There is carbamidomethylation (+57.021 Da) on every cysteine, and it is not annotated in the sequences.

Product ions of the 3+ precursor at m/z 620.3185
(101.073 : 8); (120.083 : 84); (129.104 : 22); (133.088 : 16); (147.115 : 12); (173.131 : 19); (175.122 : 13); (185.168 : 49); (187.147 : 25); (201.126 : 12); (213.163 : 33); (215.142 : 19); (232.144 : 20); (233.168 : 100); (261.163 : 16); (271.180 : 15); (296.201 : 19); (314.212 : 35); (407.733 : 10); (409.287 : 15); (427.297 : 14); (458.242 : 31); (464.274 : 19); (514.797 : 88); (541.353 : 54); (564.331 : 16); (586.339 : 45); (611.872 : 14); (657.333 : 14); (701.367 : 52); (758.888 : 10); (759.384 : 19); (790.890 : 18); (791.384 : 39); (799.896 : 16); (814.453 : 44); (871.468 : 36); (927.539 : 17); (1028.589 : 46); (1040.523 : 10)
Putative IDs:
- FIQDNHSLSM[+15.9949]EPGVIR (60%)
Neutral mass: 1857.934 Da
Ion assignments:
| m/z | ion |
|---|---|
| 101.073 | immonium Q |
| 120.083 | immonium F |
| 175.122 | y1 |
| 233.168 | a2 |
| 261.163 | b2 |
| 271.180 | y5++ |
| 541.353 | y5 |
| 790.890 | y14-H2O++ |
| 791.384 | y14-NH3++ |
| 799.896 | y14++ |
Apparently also in the isolation window: IVTLLDKPEGR, charge 2, m/z 620.88; its peaks: b2 213.163, y2 232.144, b3 314.212, b4 427.297, y4 458.242, y5 586.339, y6 701.367, y7 814.453, y8 927.539, y9 1028.589

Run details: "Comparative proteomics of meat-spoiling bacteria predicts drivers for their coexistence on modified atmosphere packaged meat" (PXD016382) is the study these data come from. Conditions of this sample: material: bacterial cells; medium: meat simulation medium; time: exponential growth phase. Digest: trypsin. Which instrument and fragmentation? Q Exactive HF-X and HCD.